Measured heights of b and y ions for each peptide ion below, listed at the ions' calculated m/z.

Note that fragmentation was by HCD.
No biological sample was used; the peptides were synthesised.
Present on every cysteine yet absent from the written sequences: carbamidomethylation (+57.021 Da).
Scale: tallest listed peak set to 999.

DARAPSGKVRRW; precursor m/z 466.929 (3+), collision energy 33
187.071 = 144 (b2+) | 205.097 = 35 (y1+) | 308.688 = 25 (y4++) | 343.172 = 126 (b3+) | 372.735 = 31 (y5++) | 401.246 = 37 (y6++) |
414.210 = 145 (b4+) | 441.743 = 38 (b9++) | 444.762 = 59 (y7++) | 493.288 = 648 (y8++) | 519.794 = 124 (b10++) | 528.807 = 999 (y9++) |
597.844 = 50 (b11++) | 606.857 = 163 (y10++) | 655.316 = 133 (b7+) | 783.411 = 31 (b8+)

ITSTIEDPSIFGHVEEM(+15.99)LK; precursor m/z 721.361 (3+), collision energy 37
147.113 = 399 (y1+) | 215.139 = 999 (b2+) | 260.197 = 255 (y2+) | 403.219 = 59 (b4+) | 407.232 = 107 (y3+) | 451.226 = 88 (y7++) |
536.275 = 125 (y4+) | 553.271 = 83 (y9++) | 609.813 = 77 (y10++) | 653.329 = 127 (y11++) | 665.317 = 330 (y5+) | 701.855 = 660 (y12++) |
759.369 = 193 (y13++) | 764.386 = 299 (y6+) | 823.890 = 103 (y14++) | 857.425 = 72 (b8+) | 901.445 = 178 (y7+) | 958.466 = 377 (y8+) |
1105.535 = 485 (y9+) | 1218.619 = 63 (y10+) | 1305.651 = 113 (y11+) | 1402.703 = 254 (y12+)

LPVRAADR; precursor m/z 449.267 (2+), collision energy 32
175.119 = 999 (y1+) | 211.144 = 95 (b2+) | 290.146 = 32 (y2+) | 294.664 = 50 (y5++) | 344.198 = 32 (y6++) | 392.725 = 279 (y7++) |
432.220 = 154 (y4+) | 466.314 = 64 (b4+) | 723.415 = 747 (b7+)

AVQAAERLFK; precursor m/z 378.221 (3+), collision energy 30
147.113 = 999 (y1+) | 171.113 = 430 (b2+) | 294.181 = 181 (y2+) | 299.171 = 45 (b3+) | 382.227 = 226 (y6++) | 417.745 = 312 (y7++) |
481.775 = 120 (y8++) | 531.309 = 33 (y9++) | 563.366 = 54 (y4+) | 692.409 = 208 (y5+) | 763.446 = 607 (y6+) | 834.483 = 351 (y7+)

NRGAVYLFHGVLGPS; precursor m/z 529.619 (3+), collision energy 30
106.050 = 49 (y1+) | 203.103 = 372 (y2+) | 260.124 = 119 (y3+) | 373.208 = 25 (y4+) | 387.716 = 12 (b7++) | 399.210 = 20 (b4+) |
498.278 = 45 (b5+) | 529.780 = 189 (b9++) | 558.291 = 999 (b10++) | 594.824 = 51 (y11++) | 607.825 = 539 (b11++) | 661.342 = 44 (b6+) |
664.367 = 222 (b12++) | 692.878 = 615 (b13++) | 774.426 = 64 (b7+) | 813.425 = 14 (y8+) | 921.494 = 129 (b8+) | 1058.553 = 15 (b9+)

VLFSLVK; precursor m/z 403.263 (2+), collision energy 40
147.113 = 873 (y1+) | 213.160 = 317 (b2+) | 246.181 = 999 (y2+) | 359.265 = 206 (y3+) | 360.228 = 6 (b3+) | 446.297 = 294 (y4+) |
447.260 = 42 (b4+) | 560.344 = 6 (b5+) | 593.366 = 235 (y5+) | 706.450 = 46 (y6+)